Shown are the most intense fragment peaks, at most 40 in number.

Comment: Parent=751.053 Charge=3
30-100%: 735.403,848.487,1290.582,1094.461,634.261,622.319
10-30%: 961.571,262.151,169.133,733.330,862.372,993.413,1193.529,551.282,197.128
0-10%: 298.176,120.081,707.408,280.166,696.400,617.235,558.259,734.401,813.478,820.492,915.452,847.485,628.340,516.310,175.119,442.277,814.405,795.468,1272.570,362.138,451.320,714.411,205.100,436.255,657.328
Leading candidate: [TMTpro]-MDALIIPVTMEVPC[Carbamidomethyl]DSR
Conf.: 0.99
PTMs: a TMTpro tag on the N-terminus and carbamidomethylation on C14
Molecular formula: C90[13C]7H164N22[15N]2O30S3
Calculated monoisotopic mass: 2250.1383 Da
Intensity explained: 89%
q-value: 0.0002
Protein: Calcium-activated potassium channel subunit alpha-1 (Kcnma1, Q62976)
Residues: 67-83
Order not fixed by the main ion series: P13-D15
Fragment ions:
| m/z | ion |
|---|---|
| 175.119 | y1+ |
| 262.151 | y2+ |
| 634.261 | y5+ |
| 733.330 | y6+ |
| 862.372 | y7+ |
| 993.413 | y8+ |
| 1094.461 | y9+ |
| 1193.529 | y10+ |
| 1290.582 | y11+ |
| 436.255 | b1+ |
| 551.282 | b2+ |
| 622.319 | b3+ |
| 735.403 | b4+ |
| 848.487 | b5+ |
| 961.571 | b6+ |
| 617.235 | y5-NH3+ |
| 1272.570 | y11-H2O+ |
| 707.408 | a4+ |
| 820.492 | a5+ |
| 169.133 | int. PV-CO |
| 197.128 | int. PV |
| 280.166 | int. PVT-H2O |
| 298.176 | int. PVT |
| 362.138 | int. TME |
| 558.259 | int. PVTME |
| 657.328 | int. PVTMEV |
Another precursor seems to contribute: [TMTpro]-VNPTVFFDITADGEPLGR, charge 3, m/z 751.40; its peaks: y4+ 442.277, y6+ 628.340, y8+ 814.405, y9+ 915.452

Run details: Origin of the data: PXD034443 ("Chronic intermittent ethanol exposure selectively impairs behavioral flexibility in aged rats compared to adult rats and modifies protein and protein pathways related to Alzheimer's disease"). The sample analysed here came from Rattus norvegicus. Experimental condition: material: hippocampus; time: young adult (8 weeks old at start); tmt mix: ethanol gavage and water gavage rats; fraction: 6. The enzyme used for digestion was trypsin. Data acquired on Q Exactive HF.